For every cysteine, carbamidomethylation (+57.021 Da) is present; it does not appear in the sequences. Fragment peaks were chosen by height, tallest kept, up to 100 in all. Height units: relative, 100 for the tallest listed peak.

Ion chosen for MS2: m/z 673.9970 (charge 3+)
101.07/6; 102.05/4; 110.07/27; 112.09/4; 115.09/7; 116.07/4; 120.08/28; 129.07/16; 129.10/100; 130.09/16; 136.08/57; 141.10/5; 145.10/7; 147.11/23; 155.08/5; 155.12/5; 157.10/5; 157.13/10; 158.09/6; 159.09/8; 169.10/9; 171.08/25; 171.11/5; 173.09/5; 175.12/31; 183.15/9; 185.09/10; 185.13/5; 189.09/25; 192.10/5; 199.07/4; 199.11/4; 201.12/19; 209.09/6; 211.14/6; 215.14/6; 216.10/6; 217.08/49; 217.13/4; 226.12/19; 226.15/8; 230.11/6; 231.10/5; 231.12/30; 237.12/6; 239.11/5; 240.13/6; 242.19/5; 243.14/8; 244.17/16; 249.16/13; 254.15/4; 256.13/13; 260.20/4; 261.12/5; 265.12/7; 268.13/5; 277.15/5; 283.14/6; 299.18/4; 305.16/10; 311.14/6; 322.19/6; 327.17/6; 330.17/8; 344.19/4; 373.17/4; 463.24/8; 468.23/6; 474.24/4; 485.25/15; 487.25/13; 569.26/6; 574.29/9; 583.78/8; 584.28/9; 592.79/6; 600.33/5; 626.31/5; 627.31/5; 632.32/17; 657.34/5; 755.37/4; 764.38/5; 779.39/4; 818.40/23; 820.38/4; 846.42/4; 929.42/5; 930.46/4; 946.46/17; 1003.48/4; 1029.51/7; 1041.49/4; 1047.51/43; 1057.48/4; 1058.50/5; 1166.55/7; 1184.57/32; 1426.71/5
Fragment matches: 136.08 -> Y immonium | 217.08 -> b2 | 1047.51 -> y7 | 1184.57 -> y8 | 175.12 -> y1 | 120.08 -> F immonium | 110.07 -> H immonium | 189.09 -> a2 | 818.40 -> y5 | 632.32 -> y4 | 946.46 -> y6 | 485.25 -> y3 | 249.16 -> int(LY-CO) | 305.16 -> y2-NH3 | 584.28 -> y8-H2O++ isotope | 583.78 -> y8-H2O++ | 243.14 -> int(NK) | 159.09 -> W immonium | 330.17 -> b3 | 1166.55 -> y8-H2O | 1029.51 -> y7-H2O | 265.12 -> int(YT) | 158.09 -> y1-NH3 | 468.23 -> y3-NH3 | 311.14 -> int(FY) | 592.79 -> y8++ | 322.19 -> y2 | 237.12 -> int(YT-CO) | 283.14 -> int(FY-CO) | 101.07 -> Q immonium | 230.11 -> int(TQ) | 216.10 -> int(TN) | 764.38 -> y11++ | 277.15 -> int(LY) | 1426.71 -> y10 | 239.11 -> int(HT) | 929.42 -> y6-NH3 | 112.09 -> R-NH3 immonium | 755.37 -> y11-H2O++ | 344.19 -> int(TNK) | 199.07 -> b2-H2O | 1057.48 -> b9-NH3
Potential peptides:
  TDLYTNKHTQWFYFR, confident, 99%
Molecular formula: C96H130N24O25
Precursor mass error: +2.6 ppm
Precursor neutral mass: 2018.969 Da

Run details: Sample conditions: run type: standard. Peptide fragmentation: HCD. No biological sample was used; the peptides were synthesised.